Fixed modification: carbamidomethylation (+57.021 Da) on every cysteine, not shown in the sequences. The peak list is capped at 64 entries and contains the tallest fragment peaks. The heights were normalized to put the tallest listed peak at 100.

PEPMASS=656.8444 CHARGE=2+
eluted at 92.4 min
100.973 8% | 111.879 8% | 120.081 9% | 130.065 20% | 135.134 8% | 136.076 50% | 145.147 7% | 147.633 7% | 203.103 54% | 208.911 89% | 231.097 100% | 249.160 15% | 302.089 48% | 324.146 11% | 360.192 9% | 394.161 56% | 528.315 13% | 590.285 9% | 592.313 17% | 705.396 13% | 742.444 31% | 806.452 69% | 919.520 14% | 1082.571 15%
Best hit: TEYITLGQM[+15.9949]LK
Confidence: secure, 99%
Also possible: none
Precursor mass error: -0.1 ppm; Intensity explained: 63%; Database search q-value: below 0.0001; Protein: RNA-binding protein (BSQ49_00020, A0A3Q8CRV4); Protein positions: 9-19; Protein's organism: Liquorilactobacillus hordei; Precursor neutral mass: 1311.674 Da; Residues the ladder does not order: T1-E2, G7-K11
What each peak is: 231.097 b(2); 806.452 y(7); 394.161 b(3); 203.103 a(2); 136.076 immonium Y; 742.444 y(7)-CH4SO; 592.313 y(5); 919.520 y(8); 528.315 y(5)-CH4SO; 705.396 y(6); 590.285 b(5)-H2O

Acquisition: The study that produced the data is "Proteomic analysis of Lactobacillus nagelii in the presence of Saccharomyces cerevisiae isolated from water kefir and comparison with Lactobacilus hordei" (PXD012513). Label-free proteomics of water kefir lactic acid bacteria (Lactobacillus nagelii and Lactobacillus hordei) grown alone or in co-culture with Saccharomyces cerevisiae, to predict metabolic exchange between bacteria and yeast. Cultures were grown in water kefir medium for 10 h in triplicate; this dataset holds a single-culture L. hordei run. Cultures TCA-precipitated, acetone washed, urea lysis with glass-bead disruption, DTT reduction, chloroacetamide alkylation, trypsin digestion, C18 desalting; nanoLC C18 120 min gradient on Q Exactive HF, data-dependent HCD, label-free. Recorded for this sample: organism: Liquorilactobacillus hordei; strain: TMW 1.1822; material: whole culture cells; treatment: none (single culture); time: 10 hour; medium: water kefir medium. Protease for the digest: trypsin. The measurements used Q Exactive HF as the mass spectrometer and HCD for fragmentation.